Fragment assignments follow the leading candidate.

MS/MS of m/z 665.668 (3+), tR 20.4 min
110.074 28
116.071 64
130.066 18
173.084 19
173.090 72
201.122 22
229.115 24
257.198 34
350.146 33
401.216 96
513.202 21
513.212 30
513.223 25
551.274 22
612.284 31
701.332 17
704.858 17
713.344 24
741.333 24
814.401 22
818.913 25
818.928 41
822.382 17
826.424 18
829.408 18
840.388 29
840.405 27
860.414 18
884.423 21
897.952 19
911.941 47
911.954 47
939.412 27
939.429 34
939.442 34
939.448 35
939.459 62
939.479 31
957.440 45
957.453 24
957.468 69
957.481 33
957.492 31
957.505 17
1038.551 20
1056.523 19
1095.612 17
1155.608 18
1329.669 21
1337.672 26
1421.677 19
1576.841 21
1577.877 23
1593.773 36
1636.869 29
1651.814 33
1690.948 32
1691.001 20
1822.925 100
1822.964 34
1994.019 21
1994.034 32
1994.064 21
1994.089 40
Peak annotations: 116.071 (y1) | 173.090 (y2) | 701.332 (y6) | 829.408 (y7) | 957.453 (y9) | 1056.523 (y10) | 1155.608 (y11) | 229.115 (b2) | 741.333 (b6) | 840.388 (b7) | 939.459 (b8) | 1038.551 (b9) | 1636.869 (b15) | 818.913 (b15++) | 1822.925 (b16) | 911.941 (b16++) | 939.442 (y9-H2O) | 1651.814 (y15-H2O) | 826.424 (y15-H2O++) | 939.448 (y17-H2O++) | 822.382 (b7-H2O) | 201.122 (a2) | 350.146 (PDH internal) | 513.212 (PDHY internal) | 612.284 (PDHYV internal) | 110.074 (H immonium)
Candidate peptides:
* VEPDHYVVVGAQRDAWGP: very high
PTMs: none
Formula: C90H131N25O27
Bond coverage: 10 of 17
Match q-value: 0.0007
From protein: Transferrin receptor protein 1 (TFRC, P02786)
Position in protein: 397-414
Protein's organism: Homo sapiens
Residues the ladder does not order: V1-E2, P3-Y6, G10-A11, R13-A15

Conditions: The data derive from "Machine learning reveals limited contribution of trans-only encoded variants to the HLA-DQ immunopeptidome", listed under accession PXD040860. Species of origin: Homo sapiens. Recorded for this sample: run type: fraction series; strain: IHW09075; material: HLA-homozygous B lymphoblastoid cells; medium: RPMI with 15% fetal bovine serum and sodium pyruvate; extract: HLA-DQ-bound peptides (SPVL3 antibody affinity eluate); fraction: RP-HPLC fraction 21. Sample preparation did not include digestion with a protease. Spectra from TripleTOF 5600.